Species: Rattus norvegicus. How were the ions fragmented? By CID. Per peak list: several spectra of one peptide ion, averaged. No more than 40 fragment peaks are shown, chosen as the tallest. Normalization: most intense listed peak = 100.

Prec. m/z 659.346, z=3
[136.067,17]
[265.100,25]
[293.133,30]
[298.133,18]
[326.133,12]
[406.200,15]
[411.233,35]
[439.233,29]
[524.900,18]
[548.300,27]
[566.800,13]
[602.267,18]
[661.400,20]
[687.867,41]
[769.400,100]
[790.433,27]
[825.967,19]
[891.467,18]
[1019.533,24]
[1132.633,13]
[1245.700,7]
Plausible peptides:
  Q(-17.03)DVIYELIQTELHHVR	99%
Calculated mass: 1975.0163 Da
From protein: Rho guanine nucleotide exchange factor 2 (Arhgef2, Q5FVC2)
Taxon: Rattus norvegicus
Residues the ladder does not order: Q1-V3, H14-R16
Ions assigned: y3+ (411.23), y4+ (548.30), y5+ (661.40), y6+ (790.43), y7+ (891.47), y8+ (1019.53), y9+ (1132.63), y9++ (566.80), y10+ (1245.70), y11++ (687.87), y12++ (769.40), y13++ (825.97), b3+ (326.13), b4+ (439.23), b5+ (602.27), a3+ (298.13), int. IYE (406.20)